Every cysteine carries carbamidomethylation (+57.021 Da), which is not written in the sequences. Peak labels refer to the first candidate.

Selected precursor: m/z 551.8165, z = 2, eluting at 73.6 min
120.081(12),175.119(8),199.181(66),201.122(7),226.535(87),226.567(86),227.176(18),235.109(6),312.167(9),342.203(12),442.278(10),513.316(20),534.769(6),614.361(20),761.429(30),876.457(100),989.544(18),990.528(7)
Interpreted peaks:
175.119: y1
442.278: y4
513.316: y5
614.361: y6
761.429: y7
876.457: y8
989.544: y9
227.176: b2
342.203: b3
312.167: y3-NH3
199.181: a2
120.081: Imm-F
Suggested sequence: LLDFTAIGPR
Probability: 0.99
Modified residues: none; Molecular formula: C51H83N13O14; Theoretical neutral mass: 1101.6182 Da; Share of listed intensity explained: 62%; Neutral mass: 1101.618 Da; Order taken from the database: I7-P9

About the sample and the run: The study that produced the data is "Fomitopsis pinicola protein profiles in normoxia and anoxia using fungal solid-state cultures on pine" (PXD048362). Source organism: Fomitopsis pinicola. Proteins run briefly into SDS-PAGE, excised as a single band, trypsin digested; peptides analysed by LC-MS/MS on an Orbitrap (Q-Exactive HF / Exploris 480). The protease here was trypsin. Mass spectrometer used: Orbitrap Exploris 480.